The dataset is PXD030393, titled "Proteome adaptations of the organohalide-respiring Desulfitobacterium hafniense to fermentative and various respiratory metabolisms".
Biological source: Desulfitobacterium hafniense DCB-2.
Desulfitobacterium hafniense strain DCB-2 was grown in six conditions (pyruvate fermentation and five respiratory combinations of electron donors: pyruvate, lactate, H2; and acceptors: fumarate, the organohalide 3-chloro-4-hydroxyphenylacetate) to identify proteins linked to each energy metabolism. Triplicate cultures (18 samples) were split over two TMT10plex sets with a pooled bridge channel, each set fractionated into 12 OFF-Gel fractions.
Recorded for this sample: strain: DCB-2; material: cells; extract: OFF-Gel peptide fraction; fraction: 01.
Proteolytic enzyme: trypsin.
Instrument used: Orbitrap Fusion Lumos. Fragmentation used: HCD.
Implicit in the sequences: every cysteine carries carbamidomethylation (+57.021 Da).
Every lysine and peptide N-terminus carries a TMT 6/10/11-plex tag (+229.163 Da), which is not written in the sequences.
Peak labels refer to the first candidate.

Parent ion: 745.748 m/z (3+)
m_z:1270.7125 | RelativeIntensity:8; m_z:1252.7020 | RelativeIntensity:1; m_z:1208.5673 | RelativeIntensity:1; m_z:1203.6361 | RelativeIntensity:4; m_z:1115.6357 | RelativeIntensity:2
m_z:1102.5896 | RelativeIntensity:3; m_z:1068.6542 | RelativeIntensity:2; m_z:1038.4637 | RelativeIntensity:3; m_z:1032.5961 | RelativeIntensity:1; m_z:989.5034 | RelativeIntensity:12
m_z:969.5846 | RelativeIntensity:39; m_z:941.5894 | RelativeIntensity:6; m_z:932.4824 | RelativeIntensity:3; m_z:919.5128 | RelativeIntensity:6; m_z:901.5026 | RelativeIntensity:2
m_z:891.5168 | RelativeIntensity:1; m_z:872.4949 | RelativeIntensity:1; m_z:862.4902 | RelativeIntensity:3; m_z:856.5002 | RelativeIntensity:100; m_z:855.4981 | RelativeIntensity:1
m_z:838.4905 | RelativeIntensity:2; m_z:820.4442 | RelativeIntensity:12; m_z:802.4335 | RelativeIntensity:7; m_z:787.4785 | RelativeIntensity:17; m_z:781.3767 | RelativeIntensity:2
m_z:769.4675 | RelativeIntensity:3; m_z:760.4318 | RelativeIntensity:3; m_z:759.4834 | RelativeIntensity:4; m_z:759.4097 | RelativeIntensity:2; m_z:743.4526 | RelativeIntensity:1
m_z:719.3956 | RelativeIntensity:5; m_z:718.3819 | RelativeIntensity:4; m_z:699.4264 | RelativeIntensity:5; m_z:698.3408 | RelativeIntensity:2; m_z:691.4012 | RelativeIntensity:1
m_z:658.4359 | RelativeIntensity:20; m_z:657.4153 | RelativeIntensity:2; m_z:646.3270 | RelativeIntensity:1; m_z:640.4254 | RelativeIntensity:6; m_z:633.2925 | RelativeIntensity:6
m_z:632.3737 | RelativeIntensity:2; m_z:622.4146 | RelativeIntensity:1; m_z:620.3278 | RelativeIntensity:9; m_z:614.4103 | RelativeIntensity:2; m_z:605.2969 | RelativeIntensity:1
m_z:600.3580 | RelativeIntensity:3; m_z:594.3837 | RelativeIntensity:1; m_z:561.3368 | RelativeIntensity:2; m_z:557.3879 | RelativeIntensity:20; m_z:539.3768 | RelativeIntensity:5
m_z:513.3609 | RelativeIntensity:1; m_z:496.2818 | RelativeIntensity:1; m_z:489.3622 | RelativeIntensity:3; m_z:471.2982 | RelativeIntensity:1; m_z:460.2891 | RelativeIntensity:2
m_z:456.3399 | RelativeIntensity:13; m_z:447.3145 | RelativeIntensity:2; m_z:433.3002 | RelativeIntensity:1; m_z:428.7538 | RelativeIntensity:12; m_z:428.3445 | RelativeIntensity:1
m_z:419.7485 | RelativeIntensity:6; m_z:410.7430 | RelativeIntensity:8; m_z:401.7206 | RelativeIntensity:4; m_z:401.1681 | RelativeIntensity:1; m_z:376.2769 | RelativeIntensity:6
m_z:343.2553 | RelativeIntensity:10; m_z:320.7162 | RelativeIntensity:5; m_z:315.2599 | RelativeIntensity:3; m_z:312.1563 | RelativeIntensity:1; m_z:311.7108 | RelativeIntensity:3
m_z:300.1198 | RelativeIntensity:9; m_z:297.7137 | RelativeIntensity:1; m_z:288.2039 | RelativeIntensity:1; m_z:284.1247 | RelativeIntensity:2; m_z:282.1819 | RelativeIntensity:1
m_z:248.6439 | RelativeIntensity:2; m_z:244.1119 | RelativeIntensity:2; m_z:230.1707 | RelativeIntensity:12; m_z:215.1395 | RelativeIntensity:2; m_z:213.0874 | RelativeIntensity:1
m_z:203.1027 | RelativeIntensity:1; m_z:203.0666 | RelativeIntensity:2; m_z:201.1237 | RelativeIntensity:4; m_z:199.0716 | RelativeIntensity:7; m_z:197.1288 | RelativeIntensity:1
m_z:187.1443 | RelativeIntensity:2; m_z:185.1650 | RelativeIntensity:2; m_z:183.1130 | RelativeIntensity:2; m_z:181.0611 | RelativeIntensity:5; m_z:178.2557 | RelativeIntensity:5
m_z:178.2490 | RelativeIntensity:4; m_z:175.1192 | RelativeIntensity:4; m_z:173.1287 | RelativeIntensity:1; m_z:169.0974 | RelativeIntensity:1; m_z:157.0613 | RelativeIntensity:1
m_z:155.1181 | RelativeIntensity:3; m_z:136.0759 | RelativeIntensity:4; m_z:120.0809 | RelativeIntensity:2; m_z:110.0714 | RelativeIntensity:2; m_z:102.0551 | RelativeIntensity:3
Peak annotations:
  175.1192 y1 +R
  288.2039 y2 +I
  460.2891 y4 +AT
  561.3368 y5 +T
  632.3737 y6 +A
  760.4318 y7 +Q
  932.4824 y9 +GD
  989.5034 y10 +G
  1102.5896 y11 +L
  1203.6361 y12 +T
  620.3278 b4
  719.3956 b5 +V
  820.4442 b6 +T
  919.5128 b7 +V
  1032.5961 b8 +I
  802.4335 b6-H2O
  1115.6357 b9-H2O
  691.4012 a5
  891.5168 a7
  102.0551 immonium E
  120.0809 immonium F
  230.1707 whole tag
Suggested sequence: FGGEVTVITLGGDQATATIR (firm, 99%)
Monoisotopic mass: 2234.2110 Da | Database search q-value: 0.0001 | Precursor neutral mass: 2234.222 Da | Order not fixed by the main ion series: F1-E4, G12-D13, A17-T18